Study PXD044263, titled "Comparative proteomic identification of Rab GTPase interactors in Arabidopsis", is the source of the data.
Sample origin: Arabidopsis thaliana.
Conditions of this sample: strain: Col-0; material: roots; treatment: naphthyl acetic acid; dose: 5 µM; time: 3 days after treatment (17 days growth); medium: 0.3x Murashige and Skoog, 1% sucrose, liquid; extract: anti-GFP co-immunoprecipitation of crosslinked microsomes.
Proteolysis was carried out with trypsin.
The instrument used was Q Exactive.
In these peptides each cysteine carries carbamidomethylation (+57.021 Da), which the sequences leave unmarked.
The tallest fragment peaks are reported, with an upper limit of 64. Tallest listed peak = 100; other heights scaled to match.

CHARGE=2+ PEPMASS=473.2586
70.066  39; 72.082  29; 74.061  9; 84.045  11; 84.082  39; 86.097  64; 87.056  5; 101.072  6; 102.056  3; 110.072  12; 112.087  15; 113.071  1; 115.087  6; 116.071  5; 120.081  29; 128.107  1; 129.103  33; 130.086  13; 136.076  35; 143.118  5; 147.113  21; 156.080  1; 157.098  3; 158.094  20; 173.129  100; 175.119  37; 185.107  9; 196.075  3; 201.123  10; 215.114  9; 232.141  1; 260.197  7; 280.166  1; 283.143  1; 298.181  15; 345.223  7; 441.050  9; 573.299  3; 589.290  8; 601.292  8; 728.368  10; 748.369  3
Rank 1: SIRDELGR - 0.99
Modifications: none
Chemical formula: C38H68N14O14
Theoretical neutral mass: 944.5039 Da
Matched intensity: 47%
Bonds covered: 5 of 7
Observed mass: 944.503 Da
Peak annotations: 173.129 [a2], 86.097 [L/I immonium], 175.119 [y1], 158.094 [y1-NH3], 112.087 [R-NH3 immonium], 84.045 [E-H2O immonium], 201.123 [b2], 728.368 [y6-NH3], 215.114 [y2-NH3], 589.290 [y5], 601.292 [b5], 345.223 [y3], 102.056 [E immonium], 573.299 [a5], 232.141 [y2]